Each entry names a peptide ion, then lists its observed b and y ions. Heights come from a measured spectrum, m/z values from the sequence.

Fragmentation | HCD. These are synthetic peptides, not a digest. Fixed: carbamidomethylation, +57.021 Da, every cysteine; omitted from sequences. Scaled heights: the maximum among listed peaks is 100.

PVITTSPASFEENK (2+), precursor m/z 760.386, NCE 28
147.113   5 [y(1)]
197.128   100 [b(2)]
261.156   8 [y(2)]
310.213   42 [b(3)]
390.198   4 [y(3)]
411.260   15 [b(4)]
461.219   3 [y(8)++]
512.308   5 [b(5)]
519.241   5 [y(4)]
599.340   7 [b(6)]
662.325   3 [y(12)++]
666.309   5 [y(5)]
711.859   2 [y(13)++]
753.341   8 [y(6)]
824.378   3 [y(7)]
921.431   55 [y(8)]
1008.463   37 [y(9)]
1109.511   24 [y(10)]
1210.559   45 [y(11)]
1323.643   35 [y(12)]
1422.711   4 [y(13)]

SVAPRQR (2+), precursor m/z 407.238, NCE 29
175.119   64 [y(1)]
187.108   100 [b(2)]
258.145   6 [b(3)]
278.669   30 [y(4)++]
314.188   38 [y(5)++]
511.299   8 [b(5)]
556.331   10 [y(4)]
627.369   9 [y(5)]

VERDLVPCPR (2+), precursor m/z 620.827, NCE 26
175.119   19 [y(1)]
229.118   15 [b(2)]
385.219   14 [b(3)]
500.246   46 [b(4)]
506.771   100 [y(8)++]
529.255   66 [y(4)]
712.399   52 [b(6)]
741.408   51 [y(6)]
969.482   21 [b(8)]

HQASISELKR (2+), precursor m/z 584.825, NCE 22
175.119   20 [y(1)]
266.125   69 [b(2)]
337.162   9 [b(3)]
416.298   5 [y(3)]
516.296   68 [y(9)++]
537.278   8 [b(5)]
632.373   8 [y(5)]
832.489   15 [y(7)]
903.526   100 [y(8)]
994.532   17 [b(9)]
1031.584   24 [y(9)]

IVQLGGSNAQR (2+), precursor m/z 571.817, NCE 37
175.119   15 [y(1)]
213.160   23 [b(2)]
288.148   1 [y(5)++]
303.178   5 [y(2)]
316.659   1 [y(6)++]
341.218   26 [b(3)]
345.170   1 [y(7)++]
374.215   7 [y(3)]
401.712   1 [y(8)++]
454.302   1 [b(4)]
465.741   1 [y(9)++]
488.258   7 [y(4)]
575.290   7 [y(5)]
632.311   18 [y(6)]
689.333   100 [y(7)]
802.417   53 [y(8)]
930.475   28 [y(9)]
1029.544   3 [y(10)]

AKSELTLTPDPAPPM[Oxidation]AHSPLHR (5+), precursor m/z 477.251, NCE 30
175.119   9 [y(1)]
200.139   5 [b(2)]
261.661   1 [y(4)++]
312.178   4 [y(2)]
315.676   2 [b(6)++]
373.706   3 [y(6)++]
386.866   18 [y(10)+++]
416.214   1 [b(4)]
422.742   2 [b(8)++]
442.896   20 [y(12)+++]
481.238   1 [y(13)+++]
482.743   5 [y(8)++]
513.589   2 [y(14)+++]
522.315   12 [y(4)]
529.298   5 [b(5)]
531.269   34 [y(9)++]
577.309   3 [b(11)++]
579.795   100 [y(10)++]
609.347   11 [y(5)]
615.314   9 [y(11)++]
630.346   12 [b(6)]
663.840   19 [y(12)++]
743.430   13 [b(7)]
746.406   5 [y(6)]
817.443   5 [y(7)]
844.477   9 [b(8)]
1061.531   4 [y(9)]

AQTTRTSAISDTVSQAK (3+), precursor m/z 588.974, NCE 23
200.103   26 [b(2)]
218.150   2 [y(2)]
301.151   2 [b(3)]
317.182   2 [y(6)++]
346.208   2 [y(3)]
373.693   2 [b(7)++]
409.212   26 [b(8)++]
418.211   10 [y(8)++]
433.241   24 [y(4)]
465.754   16 [b(9)++]
474.753   8 [y(9)++]
509.270   12 [b(10)++]
532.309   19 [y(5)]
566.783   7 [b(11)++]
617.307   12 [b(12)++]
633.357   23 [y(6)]
732.886   10 [y(14)++]
746.379   6 [b(7)]
748.384   32 [y(7)]
774.387   11 [b(15)++]
783.410   100 [y(15)++]
817.416   48 [b(8)]
835.416   69 [y(8)]
930.500   22 [b(9)]
948.500   10 [y(9)]
1017.532   2 [b(10)]
1019.537   2 [y(10)]

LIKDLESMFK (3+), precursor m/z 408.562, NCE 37
147.113   78 [y(1)]
227.175   8 [b(2)]
235.652   2 [b(4)++]
294.181   100 [y(2)]
355.270   2 [b(3)]
425.222   20 [y(3)]
470.297   22 [b(4)]
499.255   6 [y(8)++]
512.254   46 [y(4)]
583.381   2 [b(5)]
641.296   10 [y(5)]
754.380   13 [y(6)]
869.407   40 [y(7)]
997.502   7 [y(8)]

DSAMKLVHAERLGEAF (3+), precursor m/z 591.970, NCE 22
166.086   100 [y(1)]
203.066   12 [b(2)]
237.123   7 [y(2)]
441.729   35 [b(8)++]
477.247   11 [b(9)++]
515.259   15 [y(9)++]
685.383   16 [y(12)++]
745.391   10 [b(7)]
750.903   27 [y(13)++]
769.393   15 [b(14)++]
786.422   29 [y(14)++]
804.912   52 [b(15)++]
821.415   13 [y(7)]
892.452   26 [y(8)]

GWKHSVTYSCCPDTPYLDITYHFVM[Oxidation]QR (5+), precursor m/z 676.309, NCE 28
175.119   9 [y(1)]
244.108   9 [b(2)]
348.185   6 [b(6)++]
348.679   3 [y(5)++]
398.709   7 [b(7)++]
417.208   9 [y(6)++]
450.213   8 [y(3)]
480.240   9 [b(8)++]
480.243   9 [y(11)+++]
498.740   4 [y(7)++]
509.262   5 [b(4)]
523.756   17 [b(9)++]
549.263   29 [y(8)++]
560.570   23 [b(14)+++]
566.948   75 [y(13)+++]
600.631   11 [y(14)+++]
603.772   16 [b(10)++]
605.805   19 [y(9)++]
663.319   52 [y(10)++]
671.324   12 [y(16)+++]
683.787   60 [b(11)++]
695.362   10 [b(6)]
696.350   21 [y(5)]
719.861   56 [y(11)++]
789.827   37 [b(13)++]
796.410   12 [b(7)]
801.393   44 [y(12)++]
833.409   17 [y(6)]
840.351   19 [b(14)++]
849.919   100 [y(13)++]
900.443   24 [y(14)++]
957.956   6 [y(15)++]
959.473   8 [b(8)]
970.409   7 [b(16)++]
1006.483   11 [y(16)++]
1097.520   10 [y(8)]
1325.631   4 [y(10)]